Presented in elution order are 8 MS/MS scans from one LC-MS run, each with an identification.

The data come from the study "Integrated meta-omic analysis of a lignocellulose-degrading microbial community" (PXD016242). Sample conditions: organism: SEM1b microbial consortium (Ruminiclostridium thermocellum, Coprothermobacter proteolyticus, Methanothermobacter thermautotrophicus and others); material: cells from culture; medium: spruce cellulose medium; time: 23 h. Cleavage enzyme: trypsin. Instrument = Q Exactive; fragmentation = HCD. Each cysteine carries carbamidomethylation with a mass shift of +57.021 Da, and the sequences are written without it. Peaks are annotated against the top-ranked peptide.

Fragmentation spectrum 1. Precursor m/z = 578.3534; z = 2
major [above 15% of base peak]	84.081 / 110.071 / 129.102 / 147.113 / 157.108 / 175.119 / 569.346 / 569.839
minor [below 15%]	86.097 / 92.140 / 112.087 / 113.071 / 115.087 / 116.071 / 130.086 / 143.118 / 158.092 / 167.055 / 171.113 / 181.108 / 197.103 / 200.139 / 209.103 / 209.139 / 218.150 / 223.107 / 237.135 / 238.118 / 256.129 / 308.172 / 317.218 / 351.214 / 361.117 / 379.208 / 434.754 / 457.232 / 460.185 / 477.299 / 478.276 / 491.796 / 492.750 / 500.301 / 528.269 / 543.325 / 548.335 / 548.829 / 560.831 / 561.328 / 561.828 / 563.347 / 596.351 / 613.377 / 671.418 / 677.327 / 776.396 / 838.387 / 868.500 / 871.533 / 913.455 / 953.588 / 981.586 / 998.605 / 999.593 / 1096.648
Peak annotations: y1 = 175.119, y5 = 543.325, y6 = 671.418, y8 = 871.533, y10 = 999.593, y10^2 = 500.301, b6 = 613.377, b9 = 868.500, b9^2 = 434.754, b10 = 981.586, y1-H2O = 157.108, y1-NH3 = 158.092, b2-NH3 = 197.103, b6-NH3 = 596.351, a10 = 953.588, precursor-H2O^2 = 569.346, precursor-NH3^2 = 569.839, internal PSA-H2O = 238.118, internal PSA = 256.129, imm. K-NH3 = 84.081, imm. L/I = 86.097, imm. R-NH3 = 112.087
Peptide candidates: {"RGASLKPSAIR": "firm, 99%"}
Likely co-fragmented peptide: VAAHVACEVAK (2+), giving y1 = 147.113, b2 = 171.113, y2 = 218.150, y3 = 317.218, b4 = 379.208, b5 = 478.276, y6 = 677.327, y7 = 776.396, b8 = 838.387, y8 = 913.455

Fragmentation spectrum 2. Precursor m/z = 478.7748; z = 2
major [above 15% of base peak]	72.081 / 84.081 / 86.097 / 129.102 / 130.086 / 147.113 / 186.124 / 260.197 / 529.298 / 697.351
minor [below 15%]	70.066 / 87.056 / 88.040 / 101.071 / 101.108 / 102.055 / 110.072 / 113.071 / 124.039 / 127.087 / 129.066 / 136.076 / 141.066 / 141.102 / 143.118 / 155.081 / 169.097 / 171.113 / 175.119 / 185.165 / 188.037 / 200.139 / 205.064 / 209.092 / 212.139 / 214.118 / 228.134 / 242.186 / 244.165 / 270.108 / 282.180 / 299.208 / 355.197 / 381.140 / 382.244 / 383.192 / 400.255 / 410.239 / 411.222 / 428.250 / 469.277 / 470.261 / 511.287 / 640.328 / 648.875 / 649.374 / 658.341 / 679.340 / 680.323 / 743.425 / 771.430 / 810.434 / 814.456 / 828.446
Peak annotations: y1 = 147.113, y2 = 260.197, y5 = 529.298, y6 = 658.341, y7 = 771.430, y8 = 828.446, b2 = 186.124, b3 = 299.208, b4 = 428.250, b7 = 697.351, b8 = 810.434, y1-H2O = 129.102, y1-NH3 = 130.086, y2-H2O = 242.186, y5-H2O = 511.287, y6-H2O = 640.328, b2-NH3 = 169.097, b3-NH3 = 282.180, b4-H2O = 410.239, b4-NH3 = 411.222, b7-H2O = 679.340, b7-NH3 = 680.323, a1 = 101.108, a4 = 400.255, precursor-NH3^2 = 470.261, internal PG-CO = 127.087, internal GI-CO = 143.118, internal PG = 155.081, internal GI = 171.113, internal PGD = 270.108, internal PGDI = 383.192, imm. P = 70.066, imm. K-NH3 = 84.081, imm. L/I = 86.097, imm. D = 88.040, imm. E = 102.055
Peptide candidates: {"KGIEPGDIK": "firm, 99%"}

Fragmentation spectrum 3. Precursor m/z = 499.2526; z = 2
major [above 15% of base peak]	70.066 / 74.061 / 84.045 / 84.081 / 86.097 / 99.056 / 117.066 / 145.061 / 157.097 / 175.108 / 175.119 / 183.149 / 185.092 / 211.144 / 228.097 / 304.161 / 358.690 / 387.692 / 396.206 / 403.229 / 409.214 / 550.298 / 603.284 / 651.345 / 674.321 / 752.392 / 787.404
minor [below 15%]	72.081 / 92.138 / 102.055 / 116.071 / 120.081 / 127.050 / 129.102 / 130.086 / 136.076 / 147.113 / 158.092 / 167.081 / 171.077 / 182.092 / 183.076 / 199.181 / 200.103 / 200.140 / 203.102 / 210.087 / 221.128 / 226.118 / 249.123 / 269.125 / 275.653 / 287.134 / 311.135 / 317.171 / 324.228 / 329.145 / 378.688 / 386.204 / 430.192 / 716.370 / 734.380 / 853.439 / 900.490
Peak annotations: y1 = 175.119, y2 = 304.161, y3 = 403.229, y4 = 550.298, y4^2 = 275.653, y5 = 651.345, y6 = 752.392, y7 = 853.439, b2 = 145.061, y1-NH3 = 158.092, y2-NH3 = 287.134, y3-NH3 = 386.204, y5-H2O^2 = 317.171, y6-H2O = 734.380, b2-H2O = 127.050, b3-H2O = 228.097, b4-H2O = 329.145, b5-H2O = 430.192, a2 = 117.066, imm. V = 72.081, imm. T = 74.061, imm. E-H2O = 84.045, imm. E = 102.055, imm. F = 120.081
Peptide candidates: {"GSTTTFVER": "firm, 99%"}

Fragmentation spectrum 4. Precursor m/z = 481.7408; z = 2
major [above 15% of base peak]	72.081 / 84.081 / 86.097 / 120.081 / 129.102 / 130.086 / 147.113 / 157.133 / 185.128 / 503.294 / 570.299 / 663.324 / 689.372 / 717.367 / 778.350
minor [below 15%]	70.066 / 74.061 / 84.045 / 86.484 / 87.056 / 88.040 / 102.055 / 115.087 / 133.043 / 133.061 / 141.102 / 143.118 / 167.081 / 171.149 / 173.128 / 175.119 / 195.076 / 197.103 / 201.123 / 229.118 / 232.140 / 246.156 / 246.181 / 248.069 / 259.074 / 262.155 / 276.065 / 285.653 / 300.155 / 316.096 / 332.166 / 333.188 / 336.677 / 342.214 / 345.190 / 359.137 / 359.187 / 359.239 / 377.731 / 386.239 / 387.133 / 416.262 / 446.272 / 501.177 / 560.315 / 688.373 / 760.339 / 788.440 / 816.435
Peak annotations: y1 = 175.119, y2 = 246.156, y3 = 359.239, y4 = 416.262, y5 = 503.294, y6 = 663.324, y6^2 = 332.166, y7 = 778.350, b2 = 185.128, b3 = 300.155, y3-NH3 = 342.214, y7-H2O = 760.339, a2 = 157.133, internal LD-CO = 201.123, internal LD = 229.118, internal CS = 248.069, internal DC = 276.065, imm. L/I = 86.097, imm. D = 88.040, imm. C(cam) = 133.043
Peptide candidates: {"ALDCSGLAR": "firm, 99%"}

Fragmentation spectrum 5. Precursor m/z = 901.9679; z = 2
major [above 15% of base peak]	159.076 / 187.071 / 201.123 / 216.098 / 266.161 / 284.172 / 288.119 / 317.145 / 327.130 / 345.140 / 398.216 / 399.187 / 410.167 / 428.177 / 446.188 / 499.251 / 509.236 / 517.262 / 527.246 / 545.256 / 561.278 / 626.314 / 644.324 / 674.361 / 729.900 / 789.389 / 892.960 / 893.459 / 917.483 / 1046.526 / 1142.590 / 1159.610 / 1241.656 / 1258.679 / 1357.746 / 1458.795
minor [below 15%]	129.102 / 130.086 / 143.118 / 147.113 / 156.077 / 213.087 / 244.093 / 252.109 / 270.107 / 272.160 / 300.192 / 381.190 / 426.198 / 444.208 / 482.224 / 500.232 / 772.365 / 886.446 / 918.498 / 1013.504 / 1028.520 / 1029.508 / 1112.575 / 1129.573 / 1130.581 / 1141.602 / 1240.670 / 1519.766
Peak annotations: y1 = 147.113, y2 = 284.172, y3 = 398.216, y4 = 561.278, y5 = 674.361, y6 = 789.389, y7 = 917.483, y8 = 1046.526, y9 = 1159.610, y10 = 1258.679, y11 = 1357.746, y12 = 1458.795, y12^2 = 729.900, b2 = 159.076, b3 = 216.098, b4 = 345.140, b5 = 446.188, b6 = 545.256, b7 = 644.324, b9 = 886.446, b11 = 1129.573, b14 = 1519.766, y1-H2O = 129.102, y1-NH3 = 130.086, y2-H2O = 266.161, y3-NH3 = 381.190, y6-NH3 = 772.365, y8-H2O = 1028.520, y8-NH3 = 1029.508, y9-H2O = 1141.602, y9-NH3 = 1142.590, y10-H2O = 1240.670, y10-NH3 = 1241.656, b4-H2O = 327.130, b5-H2O = 428.177, b6-H2O = 527.246, b7-H2O = 626.314, a4 = 317.145, a6 = 517.262, precursor-H2O^2 = 892.960, precursor-NH3^2 = 893.459, internal GE = 187.071, internal TV = 201.123, internal GGE = 244.093, internal NH = 252.109, internal GET-H2O = 270.107, internal GET = 288.119, internal TVV = 300.192, b11 iso1 = 1130.581
Peptide candidates: {"TGGETVVIEKDLYNHK": "firm, 99%"}

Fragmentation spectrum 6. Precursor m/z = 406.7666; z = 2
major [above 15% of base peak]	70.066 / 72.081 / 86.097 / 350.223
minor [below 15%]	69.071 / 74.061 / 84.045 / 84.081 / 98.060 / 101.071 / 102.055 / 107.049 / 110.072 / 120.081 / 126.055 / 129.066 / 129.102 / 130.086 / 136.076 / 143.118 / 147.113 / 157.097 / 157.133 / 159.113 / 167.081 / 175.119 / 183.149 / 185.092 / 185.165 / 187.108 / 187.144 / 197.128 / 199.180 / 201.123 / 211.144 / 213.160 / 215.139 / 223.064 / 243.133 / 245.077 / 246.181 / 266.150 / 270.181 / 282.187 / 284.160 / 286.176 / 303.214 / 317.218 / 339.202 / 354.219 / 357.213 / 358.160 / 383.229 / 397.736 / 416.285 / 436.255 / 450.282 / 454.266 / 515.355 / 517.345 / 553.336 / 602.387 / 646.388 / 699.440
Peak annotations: y1 = 147.113, y2 = 246.181, y3 = 317.218, y4 = 416.285, y5 = 515.355, y6 = 602.387, y7 = 699.440, y7^2 = 350.223, b2 = 211.144, y1-H2O = 129.102, y1-NH3 = 130.086, a2 = 183.149, a3 = 270.181, internal PS-CO = 157.097, internal SV-CO = 159.113, internal PS-H2O = 167.081, internal PS = 185.092, internal SV = 187.108, internal PSV-H2O = 266.150, internal PSV = 284.160, internal SVV = 286.176, internal SVVA = 357.213, internal PSVV = 383.229, internal PSVVA = 454.266, internal PSVVAV = 553.336, imm. P = 70.066, imm. V = 72.081, imm. K-NH3 = 84.081, imm. L/I = 86.097
Peptide candidates: {"IPSVVAVK": "firm, 98%"}

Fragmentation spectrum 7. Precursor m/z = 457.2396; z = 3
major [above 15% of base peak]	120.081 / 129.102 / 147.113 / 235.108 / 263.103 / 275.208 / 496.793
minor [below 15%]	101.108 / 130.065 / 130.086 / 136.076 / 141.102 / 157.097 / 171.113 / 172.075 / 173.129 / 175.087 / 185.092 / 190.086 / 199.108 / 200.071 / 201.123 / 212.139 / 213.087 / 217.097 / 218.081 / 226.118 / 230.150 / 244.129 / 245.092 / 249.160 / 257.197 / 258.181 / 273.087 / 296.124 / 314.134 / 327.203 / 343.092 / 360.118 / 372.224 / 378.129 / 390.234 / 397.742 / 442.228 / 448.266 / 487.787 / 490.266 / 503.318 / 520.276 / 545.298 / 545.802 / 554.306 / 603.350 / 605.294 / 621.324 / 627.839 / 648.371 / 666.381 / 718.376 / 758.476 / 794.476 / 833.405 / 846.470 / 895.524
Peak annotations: y1 = 147.113, y2 = 275.208, y3 = 390.234, y4 = 503.318, y5 = 666.381, y6 = 794.476, y6^2 = 397.742, y7 = 895.524, y7^2 = 448.266, y8^2 = 496.793, y9^2 = 554.306, y10^2 = 627.839, b2 = 263.103, b3 = 378.129, y1-H2O = 129.102, y1-NH3 = 130.086, y2-H2O = 257.197, y2-NH3 = 258.181, y3-H2O = 372.224, y5-H2O = 648.371, y8-H2O^2 = 487.787, y9-H2O^2 = 545.298, b2-H2O = 245.092, b3-H2O = 360.118, a2 = 235.108, internal PT-CO = 171.113, internal DP-CO = 185.092, internal PT = 199.108, internal TK-H2O = 212.139, internal DP = 213.087, internal TK = 230.150, internal DK = 244.129, internal DPT-H2O = 296.124, internal DPT = 314.134, internal PTK = 327.203, internal DPTK = 442.228, internal PTKY = 490.266, internal KYID = 520.276, internal PTKYI = 603.350, internal PTKYID = 718.376, imm. K = 101.108, imm. F = 120.081, imm. Y = 136.076, y9-H2O^2 iso1 = 545.802
Peptide candidates: {"DFDPTKYIDKK": "firm, 99%"}

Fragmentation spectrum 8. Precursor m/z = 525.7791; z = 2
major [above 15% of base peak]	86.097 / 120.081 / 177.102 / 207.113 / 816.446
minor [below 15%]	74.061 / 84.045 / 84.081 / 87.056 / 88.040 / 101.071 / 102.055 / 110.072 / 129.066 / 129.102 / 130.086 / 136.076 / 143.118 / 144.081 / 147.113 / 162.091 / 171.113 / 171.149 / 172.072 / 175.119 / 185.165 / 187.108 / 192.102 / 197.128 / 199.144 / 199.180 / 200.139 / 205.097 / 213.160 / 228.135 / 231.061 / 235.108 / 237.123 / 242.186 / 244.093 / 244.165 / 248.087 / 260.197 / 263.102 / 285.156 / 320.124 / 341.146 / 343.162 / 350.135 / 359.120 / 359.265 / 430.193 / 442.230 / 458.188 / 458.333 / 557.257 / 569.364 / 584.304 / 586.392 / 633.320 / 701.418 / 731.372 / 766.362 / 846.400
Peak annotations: y1 = 147.113, y2 = 260.197, y3 = 359.265, y4 = 458.333, y5 = 586.392, y6 = 701.418, y7 = 816.446, b2 = 235.108, b3 = 350.135, y1-H2O = 129.102, y1-NH3 = 130.086, y2-H2O = 242.186, y5-NH3 = 569.364, a2 = 207.113, internal VV-CO = 171.149, internal VL-CO = 185.165, internal VV = 199.144, internal QV-CO = 200.139, internal VL = 213.160, internal QV = 228.135, internal DD = 231.061, internal DQ = 244.093, internal FD = 263.102, internal DQV = 343.162, internal DDQ = 359.120, internal DQVV = 442.230, internal DDQV = 458.188, imm. Q-NH3 = 84.045, imm. K-NH3 = 84.081, imm. L/I = 86.097, imm. D = 88.040, imm. Q = 101.071, imm. F = 120.081
Peptide candidates: {"SFDDQVVLK": "firm, 99%"}